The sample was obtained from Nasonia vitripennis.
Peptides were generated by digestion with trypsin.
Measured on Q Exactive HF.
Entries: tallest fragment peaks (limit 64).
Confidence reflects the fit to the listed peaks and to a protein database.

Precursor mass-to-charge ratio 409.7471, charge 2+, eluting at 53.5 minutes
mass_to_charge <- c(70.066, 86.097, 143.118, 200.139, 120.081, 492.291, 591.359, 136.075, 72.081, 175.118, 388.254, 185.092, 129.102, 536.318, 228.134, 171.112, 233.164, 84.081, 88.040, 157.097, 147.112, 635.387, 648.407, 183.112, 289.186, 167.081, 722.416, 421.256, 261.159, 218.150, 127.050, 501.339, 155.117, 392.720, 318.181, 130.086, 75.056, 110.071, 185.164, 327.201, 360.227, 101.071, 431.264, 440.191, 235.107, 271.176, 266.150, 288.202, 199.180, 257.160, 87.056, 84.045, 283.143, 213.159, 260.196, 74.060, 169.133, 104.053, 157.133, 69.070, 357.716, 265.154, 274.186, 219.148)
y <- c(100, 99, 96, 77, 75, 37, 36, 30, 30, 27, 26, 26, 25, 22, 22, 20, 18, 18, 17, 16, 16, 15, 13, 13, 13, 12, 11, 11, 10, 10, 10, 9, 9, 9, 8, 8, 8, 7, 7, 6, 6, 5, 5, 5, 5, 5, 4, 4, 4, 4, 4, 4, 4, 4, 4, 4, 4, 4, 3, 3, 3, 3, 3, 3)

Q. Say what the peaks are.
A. 175.12: y1 +R | 274.19: y2 +V | 421.26: y3 +F | 492.29: y4 +A | 591.36: y5 +V | 228.13: b2 +NL | 327.20: b3 +V | 257.16: y2-NH3 | 87.06: a1 | 200.14: a2 | 72.08: V immonium | 86.10: L/I immonium | 120.08: F immonium

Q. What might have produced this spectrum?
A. NLVAFVR
Reliability: 99%
Probably mixed in: GIFIVAAK, 2+, precursor 409.76. Ions: 147.11: y1 | 171.11: b2 | 218.15: y2 | 289.19: y3 | 318.18: b3 | 388.25: y4 | 431.26: b4 | 501.34: y5 | 648.41: y6